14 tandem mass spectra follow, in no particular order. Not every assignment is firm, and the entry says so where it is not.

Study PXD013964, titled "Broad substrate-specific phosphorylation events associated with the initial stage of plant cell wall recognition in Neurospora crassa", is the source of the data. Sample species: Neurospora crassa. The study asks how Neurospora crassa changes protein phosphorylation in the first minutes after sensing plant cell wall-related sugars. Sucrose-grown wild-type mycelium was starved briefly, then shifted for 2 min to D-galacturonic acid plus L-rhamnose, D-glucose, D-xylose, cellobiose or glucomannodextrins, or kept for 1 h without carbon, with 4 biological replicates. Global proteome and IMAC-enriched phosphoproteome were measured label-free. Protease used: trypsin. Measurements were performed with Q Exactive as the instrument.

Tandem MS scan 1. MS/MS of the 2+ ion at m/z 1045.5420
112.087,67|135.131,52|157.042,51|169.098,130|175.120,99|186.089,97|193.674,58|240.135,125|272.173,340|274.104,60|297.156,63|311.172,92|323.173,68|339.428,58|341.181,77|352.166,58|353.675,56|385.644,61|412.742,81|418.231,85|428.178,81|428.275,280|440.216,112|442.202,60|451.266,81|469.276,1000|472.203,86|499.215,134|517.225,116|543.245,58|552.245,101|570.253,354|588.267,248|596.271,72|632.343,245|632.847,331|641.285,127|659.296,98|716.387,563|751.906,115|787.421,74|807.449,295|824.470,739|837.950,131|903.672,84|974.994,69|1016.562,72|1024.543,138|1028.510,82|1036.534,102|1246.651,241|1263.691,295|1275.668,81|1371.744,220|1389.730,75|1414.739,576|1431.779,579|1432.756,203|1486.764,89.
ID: AASGETAAPAPAAAEPVAERPR, probability 0.90
Bonds covered: 10 of 21 | Observed mass: 2089.069 Da
Matched peaks: 112.087 imm R-NH3, 169.098 internal AP, 175.120 y1, 240.135 internal AAP, 272.173 y2, 274.104 internal SGE, 311.172 internal AAPA, 341.181 internal TAAP, 428.275 y3, 440.216 internal PAAAE, 499.215 b6-H2O, 517.225 b6, 570.253 b7-H2O, 588.267 b7, 632.343 y12++, 632.847 y12++ iso1, 641.285 b8-H2O, 659.296 b8, 716.387 y14++, 751.906 y15++, 787.421 y16++, 807.449 y7-NH3, 824.470 y7, 837.950 y17++, 1024.543 y9, 1036.534 precursor-H2O++, 1246.651 y12-NH3, 1263.691 y12, 1414.739 y14-NH3, 1431.779 y14

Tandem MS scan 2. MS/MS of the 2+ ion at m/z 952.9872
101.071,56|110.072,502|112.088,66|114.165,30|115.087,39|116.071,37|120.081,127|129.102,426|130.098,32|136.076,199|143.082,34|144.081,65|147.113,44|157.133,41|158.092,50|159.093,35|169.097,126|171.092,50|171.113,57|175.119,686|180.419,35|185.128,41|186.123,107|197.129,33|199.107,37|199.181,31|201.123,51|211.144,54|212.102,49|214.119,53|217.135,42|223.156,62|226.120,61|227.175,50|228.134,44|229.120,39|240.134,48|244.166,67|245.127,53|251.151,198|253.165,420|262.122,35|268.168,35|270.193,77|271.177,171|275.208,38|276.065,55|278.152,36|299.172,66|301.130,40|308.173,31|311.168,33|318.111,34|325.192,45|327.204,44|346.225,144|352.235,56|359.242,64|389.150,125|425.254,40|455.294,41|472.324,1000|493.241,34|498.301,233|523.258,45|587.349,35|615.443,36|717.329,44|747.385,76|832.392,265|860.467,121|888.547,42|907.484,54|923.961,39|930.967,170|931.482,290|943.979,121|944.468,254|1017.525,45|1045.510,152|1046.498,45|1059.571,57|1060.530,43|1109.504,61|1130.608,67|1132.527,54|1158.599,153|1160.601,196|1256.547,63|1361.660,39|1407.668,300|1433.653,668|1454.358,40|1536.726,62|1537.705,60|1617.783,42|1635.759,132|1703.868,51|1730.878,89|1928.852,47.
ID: LRVESC(+57.02)TQAIC(+57.02)DLALR, probability 0.99
Bonds covered: 12 of 15 | Observed mass: 1903.960 Da
Matched peaks: 101.071 imm Q, 112.088 imm R-NH3, 157.133 internal AI-CO, 158.092 y1-NH3, 175.119 y1, 185.128 internal AI, 201.123 internal VE-CO, 229.120 internal VE, 253.165 b2-NH3, 270.193 b2, 271.177 y2-NH3, 276.065 internal C(+57.02)D, 352.235 b3-NH3, 359.242 y3, 389.150 internal IC(+57.02)D, 455.294 y4-NH3, 472.324 y4, 498.301 b4, 523.258 b9++, 587.349 y5, 717.329 b12++, 747.385 y6, 860.467 y7, 943.979 precursor-H2O++, 944.468 precursor-NH3++, 1045.510 b9, 1059.571 y9, 1158.599 b10, 1160.601 y10, 1407.668 y12, 1433.653 b12, 1536.726 y13, 1617.783 b14, 1635.759 y14, 1730.878 b15

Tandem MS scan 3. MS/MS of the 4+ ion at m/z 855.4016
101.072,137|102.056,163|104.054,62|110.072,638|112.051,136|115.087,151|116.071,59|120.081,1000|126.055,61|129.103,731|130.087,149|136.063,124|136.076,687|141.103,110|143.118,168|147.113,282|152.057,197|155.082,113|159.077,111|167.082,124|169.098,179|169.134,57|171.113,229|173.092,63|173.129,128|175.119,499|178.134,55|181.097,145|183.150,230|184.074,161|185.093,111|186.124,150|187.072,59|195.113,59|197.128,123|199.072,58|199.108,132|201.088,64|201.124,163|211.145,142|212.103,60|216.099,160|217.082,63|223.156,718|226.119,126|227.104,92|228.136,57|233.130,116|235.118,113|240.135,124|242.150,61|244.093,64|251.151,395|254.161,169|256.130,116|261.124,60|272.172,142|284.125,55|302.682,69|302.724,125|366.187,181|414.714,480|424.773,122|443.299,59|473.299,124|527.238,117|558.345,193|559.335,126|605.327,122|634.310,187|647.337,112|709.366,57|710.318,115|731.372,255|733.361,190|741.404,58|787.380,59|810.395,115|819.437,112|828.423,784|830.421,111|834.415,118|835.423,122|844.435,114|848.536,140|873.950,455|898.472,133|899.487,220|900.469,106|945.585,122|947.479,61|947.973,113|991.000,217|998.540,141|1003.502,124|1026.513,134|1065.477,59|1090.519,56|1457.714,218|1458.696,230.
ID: LPSHIRDPSAASNASSLTGDAY(+79.97)LADPPSAVSDR, probability 0.15; alternatively LPSHIRDPSAASNAS(+79.97)SLTGDAYLADPPSAVSDR, probability 0.15; alternatively LPSHIRDPSAASNASS(+79.97)LTGDAYLADPPSAVSDR, probability 0.15
The site of the modification is ambiguous.
Observed mass: 3417.577 Da
Matched peaks for the leading candidate: 110.072 imm H, 136.076 imm Y, 175.119 y1, 183.150 a2, 211.145 b2, 244.093 internal GDA, 256.130 internal PSA, 284.125 internal ADP, 366.187 y7++, 414.714 y8++, 634.310 y6, 709.366 b14++, 731.372 y7, 787.380 b16-H2O++, 810.395 y8-H2O, 819.437 b7, 828.423 y8, 844.435 b17-NH3++, 898.472 b8-H2O, 899.487 b8-NH3

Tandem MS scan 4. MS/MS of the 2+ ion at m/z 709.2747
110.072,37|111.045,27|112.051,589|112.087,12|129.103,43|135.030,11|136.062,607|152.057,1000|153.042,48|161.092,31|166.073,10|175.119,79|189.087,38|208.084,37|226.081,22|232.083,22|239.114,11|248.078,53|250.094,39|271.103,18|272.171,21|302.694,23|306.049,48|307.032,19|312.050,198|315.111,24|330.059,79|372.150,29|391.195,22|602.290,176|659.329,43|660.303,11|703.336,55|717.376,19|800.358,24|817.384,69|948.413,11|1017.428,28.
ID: TSNS(+79.97)MNTPNSER, probability 0.95
Bonds covered: 7 of 11 | Observed mass: 1416.535 Da
Matched peaks: 112.087 imm R-NH3, 161.092 a2, 175.119 y1, 189.087 b2, 372.150 b4-H3PO4, 391.195 y3, 602.290 y5, 703.336 y6, 800.358 y7-NH3, 817.384 y7, 948.413 y8

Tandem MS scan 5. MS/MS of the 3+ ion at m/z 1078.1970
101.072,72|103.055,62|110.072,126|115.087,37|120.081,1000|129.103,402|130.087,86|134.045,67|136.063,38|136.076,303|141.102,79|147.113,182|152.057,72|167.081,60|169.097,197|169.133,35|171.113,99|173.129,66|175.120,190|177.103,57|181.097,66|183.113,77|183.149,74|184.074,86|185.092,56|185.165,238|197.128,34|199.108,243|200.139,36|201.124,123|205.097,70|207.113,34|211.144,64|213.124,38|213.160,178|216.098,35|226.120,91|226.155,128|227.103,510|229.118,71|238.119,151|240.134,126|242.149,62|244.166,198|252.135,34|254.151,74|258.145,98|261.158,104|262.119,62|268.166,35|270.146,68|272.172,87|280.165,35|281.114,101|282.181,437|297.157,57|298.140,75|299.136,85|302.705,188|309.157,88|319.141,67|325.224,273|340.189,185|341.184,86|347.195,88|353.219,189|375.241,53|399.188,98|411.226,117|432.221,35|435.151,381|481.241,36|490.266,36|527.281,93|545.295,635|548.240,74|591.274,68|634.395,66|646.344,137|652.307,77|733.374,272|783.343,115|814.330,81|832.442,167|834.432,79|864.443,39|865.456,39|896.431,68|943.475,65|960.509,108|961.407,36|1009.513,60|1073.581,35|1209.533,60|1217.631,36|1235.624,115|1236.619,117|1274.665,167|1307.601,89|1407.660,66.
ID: VLS(+79.97)APALETGPDKFFAAYGGSLQVSTPTAEK, probability 0.65; alternatively VLSAPALET(+79.97)GPDKFFAAYGGSLQVSTPTAEK, probability 0.25; alternatively VLSAPALETGPDKFFAAY(+79.97)GGSLQVSTPTAEK, probability 0.10
The site of the modification is ambiguous.
Observed mass: 3231.569 Da
Matched peaks for the leading candidate: 101.072 imm Q, 120.081 imm F, 129.103 y1-H2O, 130.087 y1-NH3, 136.076 imm Y, 147.113 y1, 185.165 a2, 213.160 b2, 240.134 internal APA, 252.135 internal PTA-H2O, 258.145 y2-H2O, 270.146 internal PTA, 282.181 b3-H3PO4, 341.184 internal PDK, 347.195 y3, 353.219 b4-H3PO4, 399.188 internal PTAE, 411.226 internal PALE, 527.281 y5-H2O, 545.295 y5, 548.240 b5, 634.395 b7-H3PO4, 646.344 y6, 733.374 y7, 832.442 y8, 943.475 y9-NH3, 960.509 y9, 1073.581 y10, 1217.631 y12, 1274.665 y13

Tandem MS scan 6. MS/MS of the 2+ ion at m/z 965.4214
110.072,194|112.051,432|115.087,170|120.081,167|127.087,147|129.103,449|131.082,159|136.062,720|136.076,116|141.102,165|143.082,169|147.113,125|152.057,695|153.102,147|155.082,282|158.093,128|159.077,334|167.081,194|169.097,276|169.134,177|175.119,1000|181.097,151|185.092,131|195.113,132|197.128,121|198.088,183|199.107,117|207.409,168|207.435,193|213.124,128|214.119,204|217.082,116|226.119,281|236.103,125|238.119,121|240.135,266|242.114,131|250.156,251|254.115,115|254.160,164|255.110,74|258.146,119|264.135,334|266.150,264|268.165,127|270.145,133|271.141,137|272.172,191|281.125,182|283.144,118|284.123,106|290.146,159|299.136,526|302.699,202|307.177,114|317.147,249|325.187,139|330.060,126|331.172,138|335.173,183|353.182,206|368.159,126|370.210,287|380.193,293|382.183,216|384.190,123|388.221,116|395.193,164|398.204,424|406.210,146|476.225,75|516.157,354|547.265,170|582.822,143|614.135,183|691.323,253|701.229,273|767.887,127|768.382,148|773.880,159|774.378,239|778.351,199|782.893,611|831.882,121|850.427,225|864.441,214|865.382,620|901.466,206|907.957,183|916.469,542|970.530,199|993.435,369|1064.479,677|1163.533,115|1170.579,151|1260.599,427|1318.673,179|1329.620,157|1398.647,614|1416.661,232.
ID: GTGTVSS(+79.97)PVAQSSGSAWDR, probability 0.90; alternatively GTGTVS(+79.97)SPVAQSSGSAWDR, probability 0.10
The site of the modification is ambiguous.
Bonds covered: 13 of 18 | Observed mass: 1928.828 Da
Matched peaks for the leading candidate: 131.082 a2, 158.093 y1-NH3, 159.077 b2, 175.119 y1, 198.088 b3-H2O, 240.135 internal GTV-H2O, 258.146 internal GTV, 268.165 internal PVA, 290.146 y2, 299.136 b4-H2O, 317.147 b4, 398.204 b5-H2O, 476.225 y3, 547.265 y4, 691.323 y6, 768.382 b9-H3PO4, 778.351 y7, 865.382 y8, 993.435 y9, 1064.479 y10, 1163.533 y11, 1260.599 y12, 1329.620 y13-H3PO4, 1416.661 y14-H3PO4

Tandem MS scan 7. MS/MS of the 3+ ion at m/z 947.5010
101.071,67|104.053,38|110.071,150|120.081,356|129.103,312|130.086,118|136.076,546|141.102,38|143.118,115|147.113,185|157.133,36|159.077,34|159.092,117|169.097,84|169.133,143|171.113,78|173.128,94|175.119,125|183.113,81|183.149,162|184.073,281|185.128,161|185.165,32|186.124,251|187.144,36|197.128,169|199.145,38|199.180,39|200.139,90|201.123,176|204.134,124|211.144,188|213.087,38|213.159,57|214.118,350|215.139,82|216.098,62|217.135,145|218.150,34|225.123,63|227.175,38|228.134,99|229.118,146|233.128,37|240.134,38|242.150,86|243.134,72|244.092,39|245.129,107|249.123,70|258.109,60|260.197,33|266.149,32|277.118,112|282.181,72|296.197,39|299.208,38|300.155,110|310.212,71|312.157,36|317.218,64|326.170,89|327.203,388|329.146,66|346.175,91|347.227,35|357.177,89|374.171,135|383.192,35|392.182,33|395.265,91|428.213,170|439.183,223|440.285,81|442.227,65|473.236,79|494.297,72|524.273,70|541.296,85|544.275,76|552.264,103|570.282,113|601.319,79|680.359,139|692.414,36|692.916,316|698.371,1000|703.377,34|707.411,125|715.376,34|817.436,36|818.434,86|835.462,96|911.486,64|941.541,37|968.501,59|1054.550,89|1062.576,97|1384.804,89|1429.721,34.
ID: AVADAIAQLDALFEISSAGDAIPPEDIK, probability 0.90
Bonds covered: 11 of 27 | Observed mass: 2839.481 Da
Matched peaks: 101.071 imm Q, 120.081 imm F, 129.103 y1-H2O, 130.086 y1-NH3, 143.118 a2, 147.113 y1, 171.113 b2, 216.098 internal SAG, 242.150 b3, 244.092 internal AGD, 258.109 internal ADA, 260.197 y2, 282.181 internal AIP, 300.155 internal DAI, 357.177 b4, 428.213 b5, 439.183 internal PPED, 541.296 b6, 552.264 internal PPEDI, 601.319 y5, 680.359 y6-H2O, 698.371 y6, 835.462 b9-H2O, 968.501 b10, 1054.550 y10

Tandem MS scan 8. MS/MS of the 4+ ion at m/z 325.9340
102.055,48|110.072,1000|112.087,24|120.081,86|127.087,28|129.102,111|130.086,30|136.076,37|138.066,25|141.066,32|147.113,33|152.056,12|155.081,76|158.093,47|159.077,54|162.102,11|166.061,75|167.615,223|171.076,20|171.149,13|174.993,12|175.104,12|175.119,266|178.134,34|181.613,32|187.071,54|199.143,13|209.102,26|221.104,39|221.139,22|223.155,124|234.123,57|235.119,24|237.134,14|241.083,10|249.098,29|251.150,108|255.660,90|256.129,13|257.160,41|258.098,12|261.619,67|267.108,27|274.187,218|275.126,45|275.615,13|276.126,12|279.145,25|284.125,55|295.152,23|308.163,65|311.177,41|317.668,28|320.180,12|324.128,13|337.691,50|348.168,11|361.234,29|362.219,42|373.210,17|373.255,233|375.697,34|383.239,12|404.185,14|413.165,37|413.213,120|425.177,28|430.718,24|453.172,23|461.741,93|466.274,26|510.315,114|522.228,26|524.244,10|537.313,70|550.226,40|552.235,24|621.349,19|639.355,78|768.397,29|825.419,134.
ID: KLHPGEEHVVR, probability 0.99
Bonds covered: 8 of 10 | Observed mass: 1299.707 Da
Matched peaks: 102.055 imm E, 110.072 imm H, 112.087 imm R-NH3, 127.087 b3+++, 155.081 internal PG, 158.093 y1-NH3, 159.077 internal GE-CO, 171.149 internal VV-CO, 175.119 y1, 181.613 b3-NH3++, 187.071 internal GE, 199.143 internal VV, 223.155 internal LH-CO, 235.119 internal HP, 237.134 internal HV, 249.098 internal EH-H2O, 251.150 internal LH, 255.660 y4++, 257.160 y2-NH3, 267.108 internal EH, 274.187 y2, 284.125 internal PGE, 308.163 y8+++, 311.177 y5-H2O++, 320.180 y5++, 361.234 b3-H2O, 362.219 b3-NH3, 373.255 y3, 375.697 y6-H2O++, 413.165 internal PGEE, 413.213 y7++, 453.172 internal GEEH, 461.741 y8++, 510.315 y4, 550.226 internal PGEEH, 621.349 y5-H2O, 639.355 y5, 768.397 y6, 825.419 y7

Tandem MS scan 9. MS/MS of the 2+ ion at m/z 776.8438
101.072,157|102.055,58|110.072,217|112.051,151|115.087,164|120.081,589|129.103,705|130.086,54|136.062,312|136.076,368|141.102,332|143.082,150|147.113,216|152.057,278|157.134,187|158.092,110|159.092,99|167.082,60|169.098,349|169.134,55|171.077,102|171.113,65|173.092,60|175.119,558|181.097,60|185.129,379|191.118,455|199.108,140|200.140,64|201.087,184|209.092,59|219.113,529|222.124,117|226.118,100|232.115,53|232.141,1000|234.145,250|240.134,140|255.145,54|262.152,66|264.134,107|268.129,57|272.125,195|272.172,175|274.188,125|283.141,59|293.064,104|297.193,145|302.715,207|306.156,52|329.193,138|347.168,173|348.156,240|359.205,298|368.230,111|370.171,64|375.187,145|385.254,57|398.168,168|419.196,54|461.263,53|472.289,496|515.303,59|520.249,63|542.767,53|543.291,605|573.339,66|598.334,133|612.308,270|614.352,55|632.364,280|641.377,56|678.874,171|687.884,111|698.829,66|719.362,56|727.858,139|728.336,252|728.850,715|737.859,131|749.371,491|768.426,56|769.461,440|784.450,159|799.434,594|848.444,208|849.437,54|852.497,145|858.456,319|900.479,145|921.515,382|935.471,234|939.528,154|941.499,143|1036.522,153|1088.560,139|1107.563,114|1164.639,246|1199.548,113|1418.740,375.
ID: FAEATSVHS(+79.97)PVDGR, probability 0.99
Bonds covered: 7 of 13 | Observed mass: 1551.673 Da
Matched peaks: 102.055 imm E, 110.072 imm H, 120.081 imm F, 158.092 y1-NH3, 175.119 y1, 191.118 a2, 219.113 b2, 232.141 y2, 272.125 internal AEA, 347.168 y3, 348.156 b3, 375.187 y7-H3PO4++, 419.196 b4, 543.291 y5, 612.308 y6-H3PO4, 727.858 precursor-H3PO4++, 749.371 y7-H3PO4, 848.444 y8-H3PO4, 935.471 y9-H3PO4, 1036.522 y10-H3PO4, 1107.563 y11-H3PO4

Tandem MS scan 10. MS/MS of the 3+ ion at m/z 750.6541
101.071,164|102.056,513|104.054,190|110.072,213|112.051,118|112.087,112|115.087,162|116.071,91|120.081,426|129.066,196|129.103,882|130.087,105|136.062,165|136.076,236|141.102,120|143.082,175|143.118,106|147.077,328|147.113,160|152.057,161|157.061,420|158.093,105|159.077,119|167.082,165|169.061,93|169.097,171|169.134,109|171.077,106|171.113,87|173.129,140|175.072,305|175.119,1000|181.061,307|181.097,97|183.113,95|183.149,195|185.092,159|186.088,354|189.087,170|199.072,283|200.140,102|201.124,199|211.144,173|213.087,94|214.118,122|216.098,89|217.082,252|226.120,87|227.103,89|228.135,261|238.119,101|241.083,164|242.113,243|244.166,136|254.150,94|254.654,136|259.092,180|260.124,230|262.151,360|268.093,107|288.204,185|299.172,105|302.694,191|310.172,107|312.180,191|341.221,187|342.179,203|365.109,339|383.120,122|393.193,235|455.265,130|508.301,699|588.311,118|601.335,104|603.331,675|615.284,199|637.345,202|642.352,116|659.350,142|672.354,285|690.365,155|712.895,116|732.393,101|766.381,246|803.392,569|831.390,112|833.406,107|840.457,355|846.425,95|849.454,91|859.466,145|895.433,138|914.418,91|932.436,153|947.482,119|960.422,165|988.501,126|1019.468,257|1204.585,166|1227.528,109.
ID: KVEEESEEVS(+79.97)EEEEPVHR, probability 0.90
Bonds covered: 7 of 17 | Observed mass: 2248.940 Da
Matched peaks: 102.056 imm E, 110.072 imm H, 112.087 imm R-NH3, 158.093 y1-NH3, 175.119 y1, 211.144 b2-NH3, 254.654 y4++, 310.172 y5-H2O++, 312.180 y2, 508.301 y4, 637.345 y5, 766.381 y6, 895.433 y7, 960.422 b8

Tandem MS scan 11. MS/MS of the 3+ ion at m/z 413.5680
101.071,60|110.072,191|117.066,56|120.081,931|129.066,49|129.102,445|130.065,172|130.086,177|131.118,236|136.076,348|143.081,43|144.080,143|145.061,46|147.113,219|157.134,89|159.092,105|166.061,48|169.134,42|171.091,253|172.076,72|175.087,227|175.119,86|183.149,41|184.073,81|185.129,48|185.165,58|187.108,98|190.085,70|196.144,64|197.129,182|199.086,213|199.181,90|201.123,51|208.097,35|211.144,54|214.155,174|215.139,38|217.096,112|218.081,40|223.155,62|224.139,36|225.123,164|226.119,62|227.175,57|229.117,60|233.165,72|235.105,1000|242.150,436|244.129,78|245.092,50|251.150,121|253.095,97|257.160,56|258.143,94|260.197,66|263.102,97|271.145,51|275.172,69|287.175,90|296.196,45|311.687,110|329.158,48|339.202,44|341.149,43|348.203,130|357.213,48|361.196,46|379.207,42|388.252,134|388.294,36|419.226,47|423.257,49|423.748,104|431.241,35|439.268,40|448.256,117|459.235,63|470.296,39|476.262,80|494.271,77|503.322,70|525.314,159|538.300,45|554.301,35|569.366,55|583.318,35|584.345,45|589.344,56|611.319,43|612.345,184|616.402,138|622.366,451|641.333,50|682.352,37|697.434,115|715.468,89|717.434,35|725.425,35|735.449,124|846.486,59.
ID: DFLQLPHLQK, probability 0.99
Bonds covered: 7 of 9 | Observed mass: 1237.682 Da
Matched peaks: 101.071 imm Q, 110.072 imm H, 120.081 imm F, 129.102 y1-H2O, 130.086 y1-NH3, 147.113 y1, 235.105 a2, 245.092 b2-H2O, 257.160 y2-H2O, 258.143 y2-NH3, 263.102 b2, 275.172 y2, 311.687 y5++, 339.202 internal QLP, 348.203 internal LPH, 379.207 internal HLQ, 388.252 y3, 423.748 y7-NH3++, 476.262 internal QLPH, 525.314 y4, 622.366 y5, 735.449 y6, 846.486 y7-NH3

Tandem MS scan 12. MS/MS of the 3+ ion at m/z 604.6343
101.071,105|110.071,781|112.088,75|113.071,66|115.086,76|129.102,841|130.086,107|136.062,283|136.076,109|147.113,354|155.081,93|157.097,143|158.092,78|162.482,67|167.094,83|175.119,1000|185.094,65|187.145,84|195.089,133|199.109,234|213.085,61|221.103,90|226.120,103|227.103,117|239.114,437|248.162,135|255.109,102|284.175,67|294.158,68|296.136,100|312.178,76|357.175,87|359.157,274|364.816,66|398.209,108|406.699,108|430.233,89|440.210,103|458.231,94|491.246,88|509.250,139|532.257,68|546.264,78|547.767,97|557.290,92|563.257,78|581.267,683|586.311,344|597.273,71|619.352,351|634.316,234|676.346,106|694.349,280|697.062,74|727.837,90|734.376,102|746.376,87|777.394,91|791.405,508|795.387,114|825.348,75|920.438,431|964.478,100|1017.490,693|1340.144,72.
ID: THGVDAITPEGDTTNKR, probability 0.99
Bonds covered: 10 of 16 | Observed mass: 1810.881 Da
Matched peaks: 110.071 imm H, 112.088 imm R-NH3, 129.102 internal GV-CO, 157.097 internal GV, 158.092 y1-NH3, 167.094 internal HG-CO, 175.119 y1, 195.089 internal HG, 199.109 internal TP, 221.103 b2-H2O, 227.103 internal PE, 239.114 b2, 294.158 internal HGV, 296.136 b3, 398.209 b8++, 509.250 y9++, 563.257 b6-H2O, 581.267 b6, 597.273 b12++, 619.352 y5, 676.346 b7-H2O, 694.349 b7, 734.376 y6, 777.394 b8-H2O, 791.405 y7, 795.387 b8, 920.438 y8, 1017.490 y9

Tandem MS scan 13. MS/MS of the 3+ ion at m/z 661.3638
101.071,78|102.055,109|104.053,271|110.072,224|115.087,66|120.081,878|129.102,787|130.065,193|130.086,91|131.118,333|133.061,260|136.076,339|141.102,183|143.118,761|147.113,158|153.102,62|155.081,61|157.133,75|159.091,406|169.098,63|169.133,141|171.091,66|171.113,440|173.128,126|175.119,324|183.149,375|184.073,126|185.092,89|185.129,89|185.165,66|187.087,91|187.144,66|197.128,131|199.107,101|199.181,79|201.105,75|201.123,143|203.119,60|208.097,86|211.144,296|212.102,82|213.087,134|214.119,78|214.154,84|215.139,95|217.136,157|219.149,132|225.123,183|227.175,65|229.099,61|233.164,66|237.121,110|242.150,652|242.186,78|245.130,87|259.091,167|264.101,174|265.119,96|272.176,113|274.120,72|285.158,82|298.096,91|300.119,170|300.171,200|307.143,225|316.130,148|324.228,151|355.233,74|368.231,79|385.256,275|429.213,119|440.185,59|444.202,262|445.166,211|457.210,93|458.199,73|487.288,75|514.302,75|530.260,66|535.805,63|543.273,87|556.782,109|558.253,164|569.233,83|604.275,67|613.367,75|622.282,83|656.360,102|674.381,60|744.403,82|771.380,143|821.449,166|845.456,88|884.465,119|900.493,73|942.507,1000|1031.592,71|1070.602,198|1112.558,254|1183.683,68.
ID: IQLWEEIKPTMVEPLR, probability 0.99
Bonds covered: 11 of 15 | Observed mass: 1981.070 Da
Matched peaks: 101.071 imm Q, 102.055 imm E, 104.053 imm M, 159.091 imm W, 175.119 y1, 214.154 a2, 225.123 b2-NH3, 242.150 b2, 355.233 b3, 368.231 y3-NH3, 385.256 y3, 429.213 internal LWE, 457.210 internal MVEP, 514.302 y4, 535.805 y9++, 558.253 internal LWEE, 613.367 y5, 744.403 y6, 845.456 y7, 942.507 y8, 1070.602 y9, 1183.683 y10

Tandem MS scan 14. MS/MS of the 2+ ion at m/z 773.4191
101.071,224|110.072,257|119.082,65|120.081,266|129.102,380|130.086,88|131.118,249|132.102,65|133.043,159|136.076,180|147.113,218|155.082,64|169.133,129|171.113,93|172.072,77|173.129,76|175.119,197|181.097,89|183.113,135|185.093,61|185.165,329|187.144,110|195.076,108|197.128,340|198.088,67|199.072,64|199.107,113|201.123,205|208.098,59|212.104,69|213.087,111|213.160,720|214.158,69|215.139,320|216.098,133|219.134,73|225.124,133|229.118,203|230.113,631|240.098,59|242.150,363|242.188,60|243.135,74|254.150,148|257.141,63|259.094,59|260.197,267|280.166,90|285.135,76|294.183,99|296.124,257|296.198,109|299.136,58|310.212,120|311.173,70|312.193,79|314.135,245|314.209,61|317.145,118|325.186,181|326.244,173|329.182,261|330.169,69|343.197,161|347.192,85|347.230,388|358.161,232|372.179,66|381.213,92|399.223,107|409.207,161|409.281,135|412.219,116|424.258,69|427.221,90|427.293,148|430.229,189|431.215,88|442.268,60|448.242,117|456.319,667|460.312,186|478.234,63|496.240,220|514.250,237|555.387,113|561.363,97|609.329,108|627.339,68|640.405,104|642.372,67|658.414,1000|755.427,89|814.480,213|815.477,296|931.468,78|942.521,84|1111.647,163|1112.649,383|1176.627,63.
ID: LQQSFSANDVPVLK, probability 0.90
Bonds covered: 7 of 13 | Observed mass: 1544.824 Da
Matched peaks: 101.071 imm Q, 120.081 imm F, 129.102 y1-H2O, 130.086 y1-NH3, 147.113 y1, 214.158 a2, 225.124 b2-NH3, 242.150 b2, 242.188 y2-H2O, 260.197 y2, 456.319 y4, 555.387 y5, 942.521 y9, 1176.627 y11